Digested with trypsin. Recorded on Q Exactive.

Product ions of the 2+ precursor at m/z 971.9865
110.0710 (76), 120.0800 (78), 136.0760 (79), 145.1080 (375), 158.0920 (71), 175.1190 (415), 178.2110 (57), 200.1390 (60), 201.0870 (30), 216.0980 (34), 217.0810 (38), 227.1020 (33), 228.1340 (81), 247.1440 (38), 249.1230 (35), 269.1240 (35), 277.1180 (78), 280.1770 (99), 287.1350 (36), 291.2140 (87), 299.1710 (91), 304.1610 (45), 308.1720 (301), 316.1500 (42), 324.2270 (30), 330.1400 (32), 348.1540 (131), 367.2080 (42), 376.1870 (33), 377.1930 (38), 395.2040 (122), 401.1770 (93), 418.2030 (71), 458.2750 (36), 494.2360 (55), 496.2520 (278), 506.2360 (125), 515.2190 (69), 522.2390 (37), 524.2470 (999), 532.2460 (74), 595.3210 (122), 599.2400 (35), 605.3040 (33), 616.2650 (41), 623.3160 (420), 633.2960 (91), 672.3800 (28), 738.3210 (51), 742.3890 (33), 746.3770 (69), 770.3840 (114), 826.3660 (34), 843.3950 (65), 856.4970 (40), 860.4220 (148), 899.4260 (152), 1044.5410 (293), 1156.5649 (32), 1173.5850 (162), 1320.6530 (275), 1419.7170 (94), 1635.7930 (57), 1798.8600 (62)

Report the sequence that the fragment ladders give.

A precursor at m/z 971.9865 with charge 2+ means a neutral mass of 1941.958 Da.

From a start of water plus a proton (19.018), the y ions read from the C-terminal end:
y1 175.1190: +156.1012 = R
y2 304.1610: +129.0420 = E
y3 418.2030: +114.0420 = N
y4 532.2460: +114.0430 = N
y5 633.2960: +101.0500 = T
y6 746.3770: +113.0810 = L/I
y7 860.4220: +114.0450 = N
y9 1044.5410: +184.1190 = a gap consistent with A + L/I
y10 1173.5850: +129.0440 = E
y11 1320.6530: +147.0680 = F
y12 1419.7170: +99.0640 = V
y14 1635.7930: +216.0760 = a gap consistent with D + T, or E + S
What remains between the final y ion and the whole peptide (MH+)? 307.17 = Y with the terminal +144.10

For the b series, read from the N-terminus and start from a proton (1.007):
b1 308.1720: +307.1647 = Y with the terminal +144.10
b2 395.2040: +87.0320 = S
b3 524.2470: +129.0430 = E
b4 623.3160: +99.0690 = V
b5 770.3840: +147.0680 = F
b6 899.4260: +129.0420 = E

These singly charged ions give only part of the sequence: [iTRAQ4plex]-YSEVFE<184.1190>NLTNNER. Leu and Ile weigh the same, so both are written L.

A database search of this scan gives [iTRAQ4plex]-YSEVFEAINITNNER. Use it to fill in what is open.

184.1190 = AI (calculated 184.121)
Calculated mass 1941.955 Da; observed 1941.958 Da.

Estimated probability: 99%
Labelled peaks:
524.25: b3
623.32: b4
175.12: y1
145.11: tag ion
308.17: b1
1044.54: y9
496.25: a3
1320.65: y11
1173.59: y10
899.43: b6
860.42: y7
348.15: FEA internal
506.24: b3-H2O
595.32: a4
395.20: b2
770.38: b5
280.18: a1
1419.72: y12
401.18: y3-NH3
633.30: y5
299.17: AIN internal
228.13: IN internal
136.08: imm(Y)
277.12: FE internal
120.08: imm(F)
532.25: y4
418.20: y3
158.09: y1-NH3
746.38: y6
515.22: y4-NH3
843.40: y7-NH3
200.14: IN-CO internal
1635.79: y14
304.16: y2
367.21: a2
316.15: SEV internal
616.27: y5-NH3
217.08: SE internal
377.19: b2-H2O
247.14: VF internal
287.14: y2-NH3
249.12: FE-CO internal
216.10: TN internal
376.19: EVF internal
605.30: b4-H2O
742.39: a5
330.14: TNN internal
1156.56: y10-NH3
201.09: EA internal